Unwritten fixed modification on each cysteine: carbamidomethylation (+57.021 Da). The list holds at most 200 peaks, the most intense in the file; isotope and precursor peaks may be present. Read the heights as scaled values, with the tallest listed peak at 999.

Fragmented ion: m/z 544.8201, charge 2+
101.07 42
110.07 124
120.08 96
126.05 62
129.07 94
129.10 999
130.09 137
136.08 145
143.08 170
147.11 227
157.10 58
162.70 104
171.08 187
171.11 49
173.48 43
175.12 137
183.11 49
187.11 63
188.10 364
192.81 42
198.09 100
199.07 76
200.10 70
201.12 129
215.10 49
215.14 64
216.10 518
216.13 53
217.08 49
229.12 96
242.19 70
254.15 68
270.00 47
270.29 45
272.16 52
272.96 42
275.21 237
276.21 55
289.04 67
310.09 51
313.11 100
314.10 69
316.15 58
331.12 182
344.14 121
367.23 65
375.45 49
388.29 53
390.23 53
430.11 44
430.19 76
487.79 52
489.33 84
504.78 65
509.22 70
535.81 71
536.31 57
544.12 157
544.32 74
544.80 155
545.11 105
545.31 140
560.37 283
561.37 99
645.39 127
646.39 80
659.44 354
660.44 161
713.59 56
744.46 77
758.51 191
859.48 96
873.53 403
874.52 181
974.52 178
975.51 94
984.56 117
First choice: NTDVVATLKK, 99%
Modifications: none
Molecular formula: C47H85N13O16
Theoretical neutral mass: 1087.6237 Da
Mass error: +1.8 ppm
Backbone bonds with an ion: 9 of 9
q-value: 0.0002
Protein's organism: Homo sapiens
Observed mass: 1087.626 Da
Order taken from the database: none
Peak annotations:
y1-18	129.10
b2	216.10
y8	873.53
a2	188.10
y6	659.44
y5	560.37
y2	275.21
y1	147.11
y7	758.51
b3	331.12
y6 iso1	660.44
y1-17	130.09
b2-18	198.09
b3-18	313.11
y4	489.33
b4	430.19
b2-17	199.07
precursor-18^2	535.81
LK internal	242.19
b3-17	314.10
VAT-18 internal	254.15
TL internal	215.14
DV-28 internal	187.11
TDV internal	316.15
precursor-18^2 iso1	536.31
y2 iso1	276.21
y3	388.29
y9^2	487.79
VAT internal	272.16
VA internal	171.11
TD internal	217.08
DV internal	215.10

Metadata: The sample comes from Homo sapiens. Protein reduced with 5 mM TCEP, alkylated with 50 mM iodoacetamide, trypsin digested (1:50, 16 h, 37 °C), C18 desalted, resuspended in 2% acetonitrile/0.1% formic acid; LC-MS/MS on Orbitrap Exploris 240. For digestion, trypsin was used. Mass spectrometer Orbitrap Exploris 240, fragmentation HCD.